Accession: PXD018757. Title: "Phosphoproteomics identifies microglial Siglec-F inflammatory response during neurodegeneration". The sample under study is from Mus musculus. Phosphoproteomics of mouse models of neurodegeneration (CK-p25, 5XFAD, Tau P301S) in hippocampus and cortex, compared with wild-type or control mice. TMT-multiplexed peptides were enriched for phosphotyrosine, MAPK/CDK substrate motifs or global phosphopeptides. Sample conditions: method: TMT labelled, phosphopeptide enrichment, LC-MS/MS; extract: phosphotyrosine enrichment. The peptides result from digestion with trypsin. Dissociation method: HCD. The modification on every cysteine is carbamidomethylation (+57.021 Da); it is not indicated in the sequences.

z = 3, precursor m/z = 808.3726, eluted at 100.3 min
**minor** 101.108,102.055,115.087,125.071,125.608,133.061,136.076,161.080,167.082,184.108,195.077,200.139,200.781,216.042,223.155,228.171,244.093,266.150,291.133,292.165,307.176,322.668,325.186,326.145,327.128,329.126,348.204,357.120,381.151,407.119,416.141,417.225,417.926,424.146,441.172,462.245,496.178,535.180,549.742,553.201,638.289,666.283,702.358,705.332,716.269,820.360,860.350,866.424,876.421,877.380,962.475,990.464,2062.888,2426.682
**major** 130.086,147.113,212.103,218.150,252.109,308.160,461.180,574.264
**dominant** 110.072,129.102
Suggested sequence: NPLHNEDGLPNNDQYKLY(ph)AK, 99%
Modified residues: phosphorylation on Y18
Chemical formula: C103H156N29O37P
Share of listed intensity explained: 78%
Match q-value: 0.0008
Protein: Glutamate receptor ionotropic, NMDA 2A (Grin2a, P35436)
Location: 1170-1189
Organism: Mus musculus
Order taken from the database: N1-P2, N5-E6, P10-Y15
Interpreted peaks: {"101.108": "K immonium", "102.055": "E immonium", "110.072": "H immonium", "129.102": "y1-18", "130.086": "y1-17", "136.076": "Y immonium", "147.113": "y1", "184.108": "a2", "195.077": "b2-17", "200.139": "y2-18", "212.103": "b2", "216.042": "Y(ph) immonium", "218.150": "y2", "244.093": "int. NE", "252.109": "int. HN", "292.165": "int. YK", "307.176": "b3-18", "308.160": "b3-17", "325.186": "b3", "326.145": "int. PNN", "329.126": "int. LY(ph)-28", "348.204": "int. PLH", "357.120": "int. LY(ph)", "381.151": "int. HNE", "416.141": "int. NEDG", "441.172": "int. PNND", "461.180": "y3", "462.245": "b4", "496.178": "int. HNED", "574.264": "y4", "702.358": "y5", "705.332": "b6", "820.360": "b7", "860.350": "b8-17", "877.380": "b8", "962.475": "a9", "990.464": "b9"}